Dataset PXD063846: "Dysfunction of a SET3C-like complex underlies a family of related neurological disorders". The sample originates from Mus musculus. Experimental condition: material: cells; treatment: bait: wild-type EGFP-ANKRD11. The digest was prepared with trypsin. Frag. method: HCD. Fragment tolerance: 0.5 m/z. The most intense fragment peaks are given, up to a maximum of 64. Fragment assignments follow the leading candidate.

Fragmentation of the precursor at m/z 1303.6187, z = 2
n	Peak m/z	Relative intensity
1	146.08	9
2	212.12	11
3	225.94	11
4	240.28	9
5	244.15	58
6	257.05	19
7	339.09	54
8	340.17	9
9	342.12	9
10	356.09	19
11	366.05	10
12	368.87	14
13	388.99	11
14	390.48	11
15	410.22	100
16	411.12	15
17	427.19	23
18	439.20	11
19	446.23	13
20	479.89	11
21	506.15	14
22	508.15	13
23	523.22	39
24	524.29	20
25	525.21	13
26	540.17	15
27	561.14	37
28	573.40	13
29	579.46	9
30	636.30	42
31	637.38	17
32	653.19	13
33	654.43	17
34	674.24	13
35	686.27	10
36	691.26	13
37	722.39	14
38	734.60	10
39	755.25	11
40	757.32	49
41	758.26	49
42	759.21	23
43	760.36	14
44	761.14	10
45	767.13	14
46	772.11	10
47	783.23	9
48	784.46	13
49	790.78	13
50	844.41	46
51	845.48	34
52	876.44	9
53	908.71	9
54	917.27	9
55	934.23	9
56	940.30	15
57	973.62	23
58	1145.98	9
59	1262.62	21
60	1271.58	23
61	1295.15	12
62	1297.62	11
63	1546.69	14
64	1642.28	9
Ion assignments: 244.15 y(2), 446.23 y(4), 561.14 y(5), 757.32 y(7), 844.41 y(8), 1546.69 y(15), 257.05 b(2), 356.09 b(3), 427.19 b(4), 540.17 b(5), 653.19 b(6), 784.46 b(7), 940.30 y(9)-H2O, 339.09 b(3)-NH3, 410.22 b(4)-NH3, 523.22 b(5)-NH3, 636.30 b(6)-NH3, 411.12 b(4)-NH3 M+1, 637.38 b(6)-NH3 M+1
Call: QQVALLMQ[+0.9840]M[+15.9949]TAEESANSPVDTTPK (prob. 65%); or QQVALLMQM[+15.9949]TAEESAN[+0.9840]SPVDTTPK (prob. 10%); or Q[+0.9840]QVALLMQM[+15.9949]TAEESANSPVDTTPK (prob. 5%)
Measured neutral mass: 2605.223 Da